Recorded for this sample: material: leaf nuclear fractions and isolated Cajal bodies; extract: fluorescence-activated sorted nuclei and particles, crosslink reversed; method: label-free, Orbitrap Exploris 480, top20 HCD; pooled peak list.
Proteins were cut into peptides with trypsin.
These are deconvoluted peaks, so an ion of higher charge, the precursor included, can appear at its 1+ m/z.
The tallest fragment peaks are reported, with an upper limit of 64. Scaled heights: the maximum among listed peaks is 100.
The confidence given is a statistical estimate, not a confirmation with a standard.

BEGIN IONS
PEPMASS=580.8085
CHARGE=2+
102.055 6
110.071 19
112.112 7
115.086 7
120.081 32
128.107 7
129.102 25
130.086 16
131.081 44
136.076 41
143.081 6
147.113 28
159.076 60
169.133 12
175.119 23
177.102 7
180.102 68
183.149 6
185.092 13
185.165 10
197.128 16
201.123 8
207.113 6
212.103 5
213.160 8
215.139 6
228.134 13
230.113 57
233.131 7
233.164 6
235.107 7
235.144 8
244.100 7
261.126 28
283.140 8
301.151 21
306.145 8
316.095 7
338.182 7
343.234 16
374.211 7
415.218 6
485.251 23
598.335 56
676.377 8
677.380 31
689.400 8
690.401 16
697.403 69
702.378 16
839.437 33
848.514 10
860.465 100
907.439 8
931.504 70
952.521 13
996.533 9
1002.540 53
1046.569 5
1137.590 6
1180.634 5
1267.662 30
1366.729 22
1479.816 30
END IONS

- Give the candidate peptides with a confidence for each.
  SAAAYVLFYR 0.99

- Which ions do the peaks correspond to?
  115.086 [internal-AA-CO] | 120.081 [imm(F)] | 131.081 [a2] | 136.076 [imm(Y)] | 143.081 [internal-AA] | 159.076 [b2] | 175.119 [y1] | 185.165 [internal-VL-CO] | 207.113 [internal-AY-CO] | 212.103 [b3-H2O] | 213.160 [internal-VL] | 230.113 [b3] | 235.107 [internal-AY] | 283.140 [b4-H2O] | 301.151 [b4] | 306.145 [internal-AAY] | 338.182 [y2] | 485.251 [y3] | 598.335 [y4] | 697.403 [y5] | 860.465 [y6] | 931.504 [y7] | 1002.540 [y8]

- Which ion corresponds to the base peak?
  m/z 860.465: y6, the last 6 residues (YVLFYR), charge 1+.

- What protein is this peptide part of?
  Ubiquitin carboxyl-terminal hydrolase (LOC104244424, A0A1U7Y4T0, Nicotiana sylvestris), residues 904 to 913; it is shared, with other genes numbering 2.